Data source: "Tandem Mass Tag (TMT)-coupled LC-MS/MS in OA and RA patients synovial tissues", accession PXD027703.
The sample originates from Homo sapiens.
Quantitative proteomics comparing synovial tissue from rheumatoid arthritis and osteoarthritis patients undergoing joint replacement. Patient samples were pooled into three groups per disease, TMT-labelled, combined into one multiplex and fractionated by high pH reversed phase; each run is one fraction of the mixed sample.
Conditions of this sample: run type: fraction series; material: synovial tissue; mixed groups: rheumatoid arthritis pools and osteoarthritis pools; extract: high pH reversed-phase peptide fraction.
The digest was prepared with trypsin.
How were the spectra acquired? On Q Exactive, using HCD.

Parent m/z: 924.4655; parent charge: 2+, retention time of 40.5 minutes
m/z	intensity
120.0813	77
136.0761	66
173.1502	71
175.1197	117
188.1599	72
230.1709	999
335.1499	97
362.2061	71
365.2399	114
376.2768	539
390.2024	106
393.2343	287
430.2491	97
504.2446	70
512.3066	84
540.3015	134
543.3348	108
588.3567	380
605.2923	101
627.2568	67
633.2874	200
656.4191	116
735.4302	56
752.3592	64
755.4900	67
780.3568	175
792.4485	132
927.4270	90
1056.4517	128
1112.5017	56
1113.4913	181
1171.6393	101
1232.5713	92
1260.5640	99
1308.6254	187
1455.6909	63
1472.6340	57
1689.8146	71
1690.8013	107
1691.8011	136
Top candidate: (tmt)-C(cam)NEFFEGFPDK(tmt) [probable, 90%]
Modified residues: a TMT 6/10/11-plex tag on the N-terminus, carbamidomethylation on C1 and a TMT 6/10/11-plex tag on K11 | Formula: C79[13C]8H124N16[15N]2O24S | Monoisotopic mass: 1846.8966 Da | Species: Homo sapiens | Termini: one end was not made by the enzyme | Order not fixed by the main ion series: P9-D10
Identified fragments: 120.08 (Imm-F); 230.17 (intact tag); 362.21 (a1); 376.28 (y1); 390.20 (b1); 504.24 (b2); 588.36 (y3); 605.29 (a3); 633.29 (b3); 735.43 (y4); 752.36 (a4); 780.36 (b4); 792.45 (y5); 927.43 (b5); 1113.49 (b7); 1232.57 (a8); 1260.56 (b8); 1472.63 (b10)